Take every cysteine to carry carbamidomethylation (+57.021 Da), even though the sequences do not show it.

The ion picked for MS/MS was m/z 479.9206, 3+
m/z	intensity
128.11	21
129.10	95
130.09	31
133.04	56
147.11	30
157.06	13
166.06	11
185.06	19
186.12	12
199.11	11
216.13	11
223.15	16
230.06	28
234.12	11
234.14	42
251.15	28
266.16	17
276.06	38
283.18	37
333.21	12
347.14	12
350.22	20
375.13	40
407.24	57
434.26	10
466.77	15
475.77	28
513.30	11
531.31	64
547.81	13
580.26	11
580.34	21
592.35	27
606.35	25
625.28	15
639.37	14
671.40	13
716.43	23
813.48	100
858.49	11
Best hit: CDVLHPGKPTVSK, probability 99%
PTMs: only the fixed ones
Precursor error: -3.2 ppm
Intensity explained: 81%
Bond coverage: 11 of 12
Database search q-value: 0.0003
Protein match: 40S ribosomal protein S24 (LOC113494829, A0A7E5VLP1)
Measured neutral mass: 1436.740 Da
Specificity: one end was not made by the enzyme
Peak annotations:
128.11	21	n/a
129.10	95	y1-H2O
130.09	31	y1-NH3
133.04	56	a1
147.11	30	y1
157.06	13	n/a
166.06	11	n/a
185.06	19	n/a
186.12	12	int(GK)
199.11	11	int(PT)
216.13	11	y2-H2O
223.15	16	int(LH-CO)
230.06	28	n/a
234.12	11	n/a
234.14	42	y2
251.15	28	int(LH)
266.16	17	y5++
276.06	38	b2
283.18	37	int(PGK)
333.21	12	y3
347.14	12	a3
350.22	20	int(VLH)
375.13	40	b3
407.24	57	y8++
434.26	10	y4
466.77	15	y9-H2O++
475.77	28	y9++
513.30	11	y5-H2O
531.31	64	y5
547.81	13	n/a
580.26	11	n/a
580.34	21	int(PGKPTV)
592.35	27	n/a
606.35	25	n/a
625.28	15	b5
639.37	14	y12++
671.40	13	n/a
716.43	23	y7
813.48	100	y8
858.49	11	n/a

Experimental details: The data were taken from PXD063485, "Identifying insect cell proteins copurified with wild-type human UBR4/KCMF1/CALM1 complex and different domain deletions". Material from Trichoplusia ni was analysed. Recorded for this sample: strain: High Five cells; material: purified recombinant human UBR4/KCMF1/CALM1 complex with copurified insect proteins; extract: HisTrap affinity and size-exclusion purification. The proteins underwent trypsin digestion. The instrument in this experiment was Orbitrap Exploris 480; ions were fragmented by HCD.